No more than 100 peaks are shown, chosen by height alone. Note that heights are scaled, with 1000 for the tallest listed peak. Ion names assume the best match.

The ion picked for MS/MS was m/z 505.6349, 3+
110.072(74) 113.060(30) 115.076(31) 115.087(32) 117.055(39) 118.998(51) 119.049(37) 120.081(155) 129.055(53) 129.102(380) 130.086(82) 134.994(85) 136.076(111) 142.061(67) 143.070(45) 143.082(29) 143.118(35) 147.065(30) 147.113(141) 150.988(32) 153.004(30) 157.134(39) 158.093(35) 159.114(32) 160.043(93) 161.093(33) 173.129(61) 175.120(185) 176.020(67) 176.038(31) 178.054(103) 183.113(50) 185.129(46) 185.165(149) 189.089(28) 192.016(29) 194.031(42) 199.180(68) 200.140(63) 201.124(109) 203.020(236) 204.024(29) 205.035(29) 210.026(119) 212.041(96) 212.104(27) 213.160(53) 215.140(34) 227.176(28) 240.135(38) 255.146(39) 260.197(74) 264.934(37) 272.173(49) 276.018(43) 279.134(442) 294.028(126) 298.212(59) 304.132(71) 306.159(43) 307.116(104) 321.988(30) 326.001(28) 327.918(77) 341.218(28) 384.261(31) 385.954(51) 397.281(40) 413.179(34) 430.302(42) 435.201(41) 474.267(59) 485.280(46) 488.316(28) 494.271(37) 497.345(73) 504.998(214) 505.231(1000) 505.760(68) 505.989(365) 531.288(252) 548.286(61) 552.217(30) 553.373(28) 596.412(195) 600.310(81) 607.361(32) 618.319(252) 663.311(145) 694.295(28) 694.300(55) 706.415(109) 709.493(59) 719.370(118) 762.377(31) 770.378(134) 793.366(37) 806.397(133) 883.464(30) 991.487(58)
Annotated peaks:
175.120  y1+
272.173  y2+
474.267  y4+
531.288  y5+
618.319  y6+
719.370  y7+
806.397  y8+
200.140  b2+
384.261  b4+
497.345  b5+
596.412  b6+
709.493  b7+
158.093  y1-NH3+
255.146  y2-NH3+
600.310  y6-H2O+
183.113  b2-NH3+
298.212  internal AII
397.281  internal AIIV
Rank 1: AKAIIVLSTSGTTPR, 0.99
Monoisotopic mass: 1513.8828 Da; Precursor error: +0.1 ppm; Share of listed intensity explained: 20%; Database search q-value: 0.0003; From protein: Pyruvate kinase 1 (CDC19, P00549); Neutral mass: 1513.883 Da

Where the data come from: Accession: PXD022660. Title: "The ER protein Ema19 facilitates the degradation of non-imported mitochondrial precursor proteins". The study covers Chlamydomonas reinhardtii and Saccharomyces cerevisiae. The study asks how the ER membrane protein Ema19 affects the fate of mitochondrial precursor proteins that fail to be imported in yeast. Recorded for this sample: material: cell lysate; medium: full medium with 2% glucose; extract: GFP-Trap co-immunoprecipitation, on-bead tryptic digest. For digestion, trypsin was used. Instrument = Q Exactive HF. Where isotope peaks gave a fragment's charge, it was converted to its singly charged m/z.